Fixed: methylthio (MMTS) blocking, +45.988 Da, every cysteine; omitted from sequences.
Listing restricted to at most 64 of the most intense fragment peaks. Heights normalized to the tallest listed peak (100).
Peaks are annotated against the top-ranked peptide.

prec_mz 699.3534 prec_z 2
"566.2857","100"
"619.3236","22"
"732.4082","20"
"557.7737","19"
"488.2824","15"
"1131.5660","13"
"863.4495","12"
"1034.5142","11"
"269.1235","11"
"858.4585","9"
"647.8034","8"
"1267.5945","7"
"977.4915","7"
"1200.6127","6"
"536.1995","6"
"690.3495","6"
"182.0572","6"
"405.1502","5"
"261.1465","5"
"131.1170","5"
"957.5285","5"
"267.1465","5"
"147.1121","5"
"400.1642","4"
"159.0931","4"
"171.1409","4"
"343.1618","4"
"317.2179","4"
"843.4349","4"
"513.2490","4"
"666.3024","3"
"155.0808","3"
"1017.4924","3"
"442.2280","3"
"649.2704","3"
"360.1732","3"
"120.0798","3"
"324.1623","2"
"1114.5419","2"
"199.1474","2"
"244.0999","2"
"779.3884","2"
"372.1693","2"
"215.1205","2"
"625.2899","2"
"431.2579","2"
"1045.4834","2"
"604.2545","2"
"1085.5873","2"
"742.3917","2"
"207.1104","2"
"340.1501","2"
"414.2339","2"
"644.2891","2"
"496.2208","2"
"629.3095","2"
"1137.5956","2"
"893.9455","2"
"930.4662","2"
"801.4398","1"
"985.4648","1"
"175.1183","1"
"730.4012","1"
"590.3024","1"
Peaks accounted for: 147.1121 (y1 +K) | 317.2179 (y3 +GL) | 431.2579 (y4 +N) | 488.2824 (y5 +G) | 619.3236 (y6 +M) | 732.4082 (y7 +L) | 863.4495 (y8 +M) | 977.4915 (y9 +N) | 1034.5142 (y10 +G) | 1131.5660 (y11 +P) | 566.2857 (y11++) | 267.1465 (b2 +IH(ox)) | 666.3024 (b6) | 779.3884 (b7 +L) | 414.2339 (y4-NH3) | 1017.4924 (y10-NH3) | 1114.5419 (y11-NH3) | 557.7737 (y11-NH3++) | 1267.5945 (y12-NH3) | 649.2704 (b6-NH3) | 690.3495 (p-H2O++) | 155.0808 (int. PG) | 269.1235 (int. PGN) | 400.1642 (int. PGNM) | 513.2490 (int. PGNML) | 644.2891 (int. PGNMLM)
Possible sequences:
1. IH(ox)PGNMLMGNGLK [0.75]
Measured neutral mass: 1396.692 Da

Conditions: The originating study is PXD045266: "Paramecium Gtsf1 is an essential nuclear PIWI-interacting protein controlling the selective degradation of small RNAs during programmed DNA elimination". Species sampled: Paramecium triaurelia. Experimental condition: strain: 51; material: whole cells; time: about 1.5 h before onset of autogamy; extract: anti-FLAG immunoprecipitation. The protein sample was treated with trypsin for digestion. The data come from LTQ Orbitrap Elite.